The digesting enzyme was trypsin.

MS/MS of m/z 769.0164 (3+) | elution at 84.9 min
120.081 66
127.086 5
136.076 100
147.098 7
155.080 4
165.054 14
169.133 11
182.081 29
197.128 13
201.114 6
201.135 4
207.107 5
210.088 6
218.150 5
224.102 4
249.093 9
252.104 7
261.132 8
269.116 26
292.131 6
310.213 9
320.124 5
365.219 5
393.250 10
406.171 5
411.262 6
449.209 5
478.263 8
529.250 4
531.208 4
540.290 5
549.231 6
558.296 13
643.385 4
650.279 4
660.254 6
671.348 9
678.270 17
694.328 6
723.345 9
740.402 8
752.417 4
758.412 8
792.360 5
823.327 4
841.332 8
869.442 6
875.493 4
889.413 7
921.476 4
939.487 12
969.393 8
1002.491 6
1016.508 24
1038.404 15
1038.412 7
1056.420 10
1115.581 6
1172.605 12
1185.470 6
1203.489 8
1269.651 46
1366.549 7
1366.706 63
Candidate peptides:
* FGDSAAEYQSFYPVLTM[Oxidation]LSY [85%]
* FGDSAAEYQSFYP[Oxidation]VLTMLSY [15%]
Same sequence; the site is what is uncertain.
Elemental formula: C107H149N21O34S | Theoretical neutral mass: 2304.0297 Da | Intensity explained: 52% | Backbone bonds with an ion: 10 of 19 | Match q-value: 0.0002 | Order not shown by the fragments: F1-D3, S4-A6, P13-L18
Fragment annotation for the first candidate: [(120.081, "Imm-F"), (136.076, "Imm-Y"), (169.133, "int PV-CO"), (182.081, "y1"), (197.128, "int PV"), (269.116, "y2"), (292.131, "a3"), (310.213, "int PVL"), (320.124, "b3"), (411.262, "int PVLT"), (449.209, "int TM[Oxidation]LS"), (549.231, "b6"), (558.296, "int PVLTM[Oxidation]"), (650.279, "a7"), (660.254, "b7-H2O"), (678.270, "b7"), (823.327, "b8-H2O"), (841.332, "b8"), (921.476, "y8-H2O"), (939.487, "y8"), (969.393, "b9"), (1038.412, "b10-H2O"), (1056.420, "b10"), (1185.470, "b11-H2O"), (1203.489, "b11"), (1366.549, "b12")]